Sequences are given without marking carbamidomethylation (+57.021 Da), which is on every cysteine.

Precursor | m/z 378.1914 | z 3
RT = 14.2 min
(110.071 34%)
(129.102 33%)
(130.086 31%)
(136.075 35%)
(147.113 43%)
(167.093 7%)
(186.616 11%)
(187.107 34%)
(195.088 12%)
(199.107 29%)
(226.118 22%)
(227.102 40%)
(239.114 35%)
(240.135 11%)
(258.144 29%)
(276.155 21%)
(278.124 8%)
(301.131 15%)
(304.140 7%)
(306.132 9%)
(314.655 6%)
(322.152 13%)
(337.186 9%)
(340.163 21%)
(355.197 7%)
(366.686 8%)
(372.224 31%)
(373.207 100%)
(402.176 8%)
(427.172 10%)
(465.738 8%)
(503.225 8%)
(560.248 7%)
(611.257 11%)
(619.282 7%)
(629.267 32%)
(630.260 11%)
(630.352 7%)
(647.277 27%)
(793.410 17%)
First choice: KDGDSRTPEK
Posterior probability: 0.90
Elemental formula: C45H77N15O19; Calculated mass: 1131.5520 Da; Explained intensity: 49%; Backbone bonds with an ion: 4 of 9; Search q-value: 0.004; Protein's organism: Mus musculus; Measured neutral mass: 1131.552 Da
Matched peaks: 147.113 y1, 276.155 y2, 373.207 y3, 187.107 y3^2, 630.352 y5, 129.102 y1-18, 130.086 y1-17, 258.144 y2-18, 355.197 y3-18, 226.118 b2-18, 227.102 b2-17, 199.107 TP internal
Looks chimeric with: TTHYGSLPQK, charge 3, m/z 377.86; its peaks: 340.163 b3, 372.224 y3, 503.225 b4, 560.248 b5, 647.277 b6

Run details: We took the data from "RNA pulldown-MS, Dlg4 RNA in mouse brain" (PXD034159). Sampled organism(s): Mus musculus. Digestion of the proteins employed trypsin. Spectra from Q Exactive HF.